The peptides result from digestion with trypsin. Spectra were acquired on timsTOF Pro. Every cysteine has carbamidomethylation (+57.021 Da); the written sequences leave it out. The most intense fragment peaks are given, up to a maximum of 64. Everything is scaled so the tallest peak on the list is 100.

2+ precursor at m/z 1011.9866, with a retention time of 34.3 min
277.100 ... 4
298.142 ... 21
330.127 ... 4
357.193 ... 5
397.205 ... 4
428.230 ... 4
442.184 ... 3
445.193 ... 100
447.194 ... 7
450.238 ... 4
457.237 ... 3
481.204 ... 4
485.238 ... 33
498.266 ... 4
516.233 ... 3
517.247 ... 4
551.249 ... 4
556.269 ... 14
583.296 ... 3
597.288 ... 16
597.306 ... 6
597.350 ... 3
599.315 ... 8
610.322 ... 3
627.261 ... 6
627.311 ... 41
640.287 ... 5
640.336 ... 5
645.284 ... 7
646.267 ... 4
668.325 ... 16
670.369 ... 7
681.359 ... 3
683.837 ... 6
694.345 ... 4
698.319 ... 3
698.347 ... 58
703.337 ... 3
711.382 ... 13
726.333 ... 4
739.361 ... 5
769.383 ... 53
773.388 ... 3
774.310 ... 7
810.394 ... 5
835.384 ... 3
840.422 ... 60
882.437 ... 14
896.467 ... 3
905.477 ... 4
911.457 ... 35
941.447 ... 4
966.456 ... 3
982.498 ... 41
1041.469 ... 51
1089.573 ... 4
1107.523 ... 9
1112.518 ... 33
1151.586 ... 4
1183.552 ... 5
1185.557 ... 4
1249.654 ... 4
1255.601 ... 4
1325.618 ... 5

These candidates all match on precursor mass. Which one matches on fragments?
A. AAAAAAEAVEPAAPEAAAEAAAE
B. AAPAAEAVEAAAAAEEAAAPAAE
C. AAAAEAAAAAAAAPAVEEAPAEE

Option C, AAAAEAAAAAAAAPAVEEAPAEE. The counts of b and y ions that match are 3 for A, 2 for B and 18 for C.

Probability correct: 99%
Interpreted peaks: y2 at 277.100, internal-EAP at 298.142, y3-H2O at 330.127, internal-PAVE at 397.205, y4 at 445.193, b6 at 485.238, y5 at 516.233, b7 at 556.269, internal-PAVEEA at 597.288, a8 at 599.315, y6-H2O at 627.261, b8 at 627.311, y6 at 645.284, b9 at 698.347, b10 at 769.383, y7 at 774.310, b11 at 840.422, b12 at 911.457, b13 at 982.498, y10 at 1041.469, y11 at 1112.518, y12 at 1183.552, b16 at 1249.654, y14 at 1325.618